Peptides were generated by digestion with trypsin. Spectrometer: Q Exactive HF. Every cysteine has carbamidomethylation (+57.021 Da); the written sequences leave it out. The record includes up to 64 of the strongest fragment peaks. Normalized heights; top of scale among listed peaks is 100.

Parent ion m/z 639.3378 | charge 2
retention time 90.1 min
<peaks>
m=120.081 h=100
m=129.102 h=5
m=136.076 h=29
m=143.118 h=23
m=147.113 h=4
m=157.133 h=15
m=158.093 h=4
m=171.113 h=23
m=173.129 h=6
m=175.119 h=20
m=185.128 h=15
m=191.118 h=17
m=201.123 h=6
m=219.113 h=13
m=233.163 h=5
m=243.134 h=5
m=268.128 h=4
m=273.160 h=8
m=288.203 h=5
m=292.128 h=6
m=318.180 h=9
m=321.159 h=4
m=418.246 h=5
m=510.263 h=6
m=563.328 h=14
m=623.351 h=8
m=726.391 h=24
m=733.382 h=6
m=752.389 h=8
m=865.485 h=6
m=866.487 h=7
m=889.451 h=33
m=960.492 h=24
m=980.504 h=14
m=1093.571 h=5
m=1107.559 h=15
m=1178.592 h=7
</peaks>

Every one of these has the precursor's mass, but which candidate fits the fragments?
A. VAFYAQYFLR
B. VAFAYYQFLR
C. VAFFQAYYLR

Which one? B, VAFAYYQFLR.

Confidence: very high
Interpreted peaks: F immonium = 120.08 | Y immonium = 136.08 | a2 = 143.12 | y1-NH3 = 158.09 | b2 = 171.11 | y1 = 175.12 | internal-AF-CO = 191.12 | internal-AF = 219.11 | y2 = 288.20 | internal-YQ = 292.13 | b3 = 318.18 | y3-NH3 = 418.25 | y4 = 563.33 | y5 = 726.39 | y6 = 889.45 | y7 = 960.49 | y8 = 1107.56 | y9 = 1178.59
Probably mixed in: LALDLEIATYR/2 at m/z 639.36, with b2 = 185.13 | y4 = 510.26 | y5 = 623.35 | y6 = 752.39 | y8 = 980.50